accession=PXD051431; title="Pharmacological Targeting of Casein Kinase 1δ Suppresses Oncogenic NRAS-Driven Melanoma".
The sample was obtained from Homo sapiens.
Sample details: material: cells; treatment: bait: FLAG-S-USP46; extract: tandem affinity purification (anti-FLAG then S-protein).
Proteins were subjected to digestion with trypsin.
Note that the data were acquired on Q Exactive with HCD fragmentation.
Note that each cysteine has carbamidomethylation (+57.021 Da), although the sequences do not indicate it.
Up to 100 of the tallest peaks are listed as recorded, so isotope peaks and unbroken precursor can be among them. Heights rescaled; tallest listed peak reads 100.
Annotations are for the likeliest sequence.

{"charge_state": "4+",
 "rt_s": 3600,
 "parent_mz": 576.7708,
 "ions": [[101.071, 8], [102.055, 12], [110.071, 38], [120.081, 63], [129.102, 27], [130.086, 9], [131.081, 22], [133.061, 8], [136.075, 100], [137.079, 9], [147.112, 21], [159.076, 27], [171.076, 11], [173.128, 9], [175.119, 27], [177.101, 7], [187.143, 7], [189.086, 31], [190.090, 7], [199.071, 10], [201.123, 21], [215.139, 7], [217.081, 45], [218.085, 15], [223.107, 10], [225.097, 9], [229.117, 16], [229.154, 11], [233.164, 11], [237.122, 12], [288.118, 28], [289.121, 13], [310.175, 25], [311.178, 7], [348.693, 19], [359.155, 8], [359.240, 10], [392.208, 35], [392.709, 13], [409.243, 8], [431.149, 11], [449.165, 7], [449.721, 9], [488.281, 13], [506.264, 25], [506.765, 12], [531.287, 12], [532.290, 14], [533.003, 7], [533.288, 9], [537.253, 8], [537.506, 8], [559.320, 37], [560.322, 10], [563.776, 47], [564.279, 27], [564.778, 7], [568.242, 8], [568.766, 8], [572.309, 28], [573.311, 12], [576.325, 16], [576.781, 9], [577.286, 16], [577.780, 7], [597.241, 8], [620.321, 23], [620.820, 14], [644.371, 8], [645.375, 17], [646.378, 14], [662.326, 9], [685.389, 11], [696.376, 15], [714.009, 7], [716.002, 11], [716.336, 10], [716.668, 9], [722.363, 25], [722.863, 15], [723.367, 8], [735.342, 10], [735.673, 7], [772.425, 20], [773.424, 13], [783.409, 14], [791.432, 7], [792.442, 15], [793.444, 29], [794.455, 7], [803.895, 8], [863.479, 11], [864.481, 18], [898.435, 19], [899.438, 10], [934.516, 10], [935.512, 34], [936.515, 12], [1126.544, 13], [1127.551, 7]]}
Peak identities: 175.119 [y1 +R] | 359.240 [y3 +AL] | 488.281 [y4 +E] | 559.320 [y5 +A] | 696.376 [y6 +H] | 348.693 [y6 2+] | 783.409 [y7 +S] | 392.208 [y7 2+] | 898.435 [y8 +D] | 449.721 [y8 2+] | 506.264 [y9 2+ +L] | 1126.544 [y10 +D] | 563.776 [y10 2+] | 620.321 [y11 2+ +I] | 722.363 [y13 2+ +GF] | 803.895 [y14 2+ +Y] | 716.002 [y19 3+] | 537.253 [y19 4+] | 159.076 [b2 +TG] | 597.241 [b6] | 131.081 [a2] | 201.123 [internal ID-CO] | 225.097 [internal SH] | 229.117 [internal ID] | 102.055 [immonium E] | 110.071 [immonium H] | 120.081 [immonium F] | 136.075 [immonium Y] | 137.079 [immonium Y M+1] | 392.709 [y7 2+ M+1] | 506.765 [y9 2+ M+1] | 537.506 [y19 4+ M+1] | 560.322 [y5 M+1] | 564.279 [y10 2+ M+1] | 564.778 [y10 2+ M+2] | 620.820 [y11 2+ M+1] | 716.336 [y19 3+ M+1] | 716.668 [y19 3+ M+2] | 722.863 [y13 2+ M+1] | 723.367 [y13 2+ M+2] | 899.438 [y8 M+1] | 1127.551 [y10 M+1]
Candidate: TGPM[+15.9949]GHTYGFIDLDSHAEALR (0.99)
Modified residues: oxidation on M4
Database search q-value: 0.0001
From protein: RNA-binding protein 6 (RBM6, P78332)
Position in protein: 694-714
Organism: Homo sapiens
Order taken from the database: T1-G2, P3-H6, G9-F10, A19-L20